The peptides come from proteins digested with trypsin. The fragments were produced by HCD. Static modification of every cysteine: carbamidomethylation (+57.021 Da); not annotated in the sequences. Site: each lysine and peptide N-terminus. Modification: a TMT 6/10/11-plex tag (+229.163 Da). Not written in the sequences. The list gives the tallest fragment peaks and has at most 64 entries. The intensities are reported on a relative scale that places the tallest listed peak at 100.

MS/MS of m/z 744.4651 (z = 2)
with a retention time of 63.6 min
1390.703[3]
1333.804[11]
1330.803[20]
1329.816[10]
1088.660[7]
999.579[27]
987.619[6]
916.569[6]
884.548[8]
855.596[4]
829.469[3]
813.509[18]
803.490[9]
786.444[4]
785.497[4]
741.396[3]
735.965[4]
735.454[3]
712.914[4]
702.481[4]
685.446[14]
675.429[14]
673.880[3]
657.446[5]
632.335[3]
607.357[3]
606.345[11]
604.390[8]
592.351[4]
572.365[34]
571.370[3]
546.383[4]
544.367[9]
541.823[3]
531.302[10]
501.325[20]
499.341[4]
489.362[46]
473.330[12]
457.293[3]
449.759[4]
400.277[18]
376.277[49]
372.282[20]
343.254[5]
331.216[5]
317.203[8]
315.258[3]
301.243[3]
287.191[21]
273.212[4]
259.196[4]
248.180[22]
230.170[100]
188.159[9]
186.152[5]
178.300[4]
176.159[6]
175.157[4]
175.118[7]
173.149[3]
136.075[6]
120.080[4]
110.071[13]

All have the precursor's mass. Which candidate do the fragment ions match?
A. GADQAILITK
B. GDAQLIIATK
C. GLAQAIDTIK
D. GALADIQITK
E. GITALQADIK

Candidate E.

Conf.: 99%
Peak labels: 376.277: y1, 489.362: y2, 604.390: y3, 675.429: y4, 803.490: y5, 916.569: y6, 987.619: y7, 1088.660: y8, 287.191: b1, 400.277: b2, 501.325: b3, 572.365: b4, 685.446: b5, 813.509: b6, 884.548: b7, 999.579: b8, 259.196: a1, 372.282: a2, 473.330: a3, 544.367: a4, 735.454: p-H2O++, 735.965: p-NH3++, 230.170: cleaved tag